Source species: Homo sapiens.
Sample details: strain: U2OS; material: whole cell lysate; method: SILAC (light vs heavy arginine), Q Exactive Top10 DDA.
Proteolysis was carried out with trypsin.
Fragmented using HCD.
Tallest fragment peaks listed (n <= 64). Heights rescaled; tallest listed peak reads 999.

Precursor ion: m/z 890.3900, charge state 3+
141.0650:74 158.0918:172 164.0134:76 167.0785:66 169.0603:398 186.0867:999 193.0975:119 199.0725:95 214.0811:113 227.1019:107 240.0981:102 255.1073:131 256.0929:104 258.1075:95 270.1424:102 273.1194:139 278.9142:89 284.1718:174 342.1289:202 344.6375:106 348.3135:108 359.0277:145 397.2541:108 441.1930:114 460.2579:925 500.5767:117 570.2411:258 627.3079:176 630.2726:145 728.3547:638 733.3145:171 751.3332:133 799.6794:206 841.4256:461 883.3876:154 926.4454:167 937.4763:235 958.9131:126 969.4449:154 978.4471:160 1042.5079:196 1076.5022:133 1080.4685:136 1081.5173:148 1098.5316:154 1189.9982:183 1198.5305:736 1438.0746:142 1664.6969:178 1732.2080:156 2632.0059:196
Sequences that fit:
  NASPEDVEYYNC[Carbamidomethyl]QQELTDDLHK at M+1 (confidence 0.85)
  none of these (confidence 0.15)
Intensity explained: 53%; Backbone bonds with an ion: 8 of 21; Protein match: Chromodomain-helicase-DNA-binding protein 1 (CHD1, O14646); Residues: 365-386; Protein's organism: Homo sapiens; Order taken from the database: N1-A2, P4-Q13, Q14-E15, H21-K22
Fragment assignments:
141.0650 74 unassigned
158.0918 172 a(2)
164.0134 76 unassigned
167.0785 66 unassigned
169.0603 398 b(2)-NH3
186.0867 999 b(2)
193.0975 119 unassigned
199.0725 95 unassigned
214.0811 113 unassigned
227.1019 107 PE internal
240.0981 102 QE-H2O internal
255.1073 131 b(3)-H2O
256.0929 104 b(3)-NH3
258.1075 95 QE internal
270.1424 102 unassigned
273.1194 139 b(3)
278.9142 89 unassigned
284.1718 174 y(2)
342.1289 202 PED internal
344.6375 106 unassigned
348.3135 108 unassigned
359.0277 145 unassigned
397.2541 108 y(3)
441.1930 114 PEDV internal
460.2579 925 unassigned
500.5767 117 unassigned
570.2411 258 PEDVE internal
627.3079 176 y(5)
630.2726 145 unassigned
728.3547 638 y(6)
733.3145 171 unassigned
751.3332 133 unassigned
799.6794 206 unassigned
841.4256 461 y(7)
883.3876 154 unassigned
926.4454 167 unassigned
937.4763 235 unassigned
958.9131 126 unassigned
969.4449 154 unassigned
978.4471 160 unassigned
1042.5079 196 unassigned
1076.5022 133 unassigned
1080.4685 136 unassigned
1081.5173 148 y(9)-NH3
1098.5316 154 y(9)
1189.9982 183 y(19)-NH3(2+)
1198.5305 736 y(19)(2+)
1438.0746 142 unassigned
1664.6969 178 unassigned
1732.2080 156 unassigned
2632.0059 196 unassigned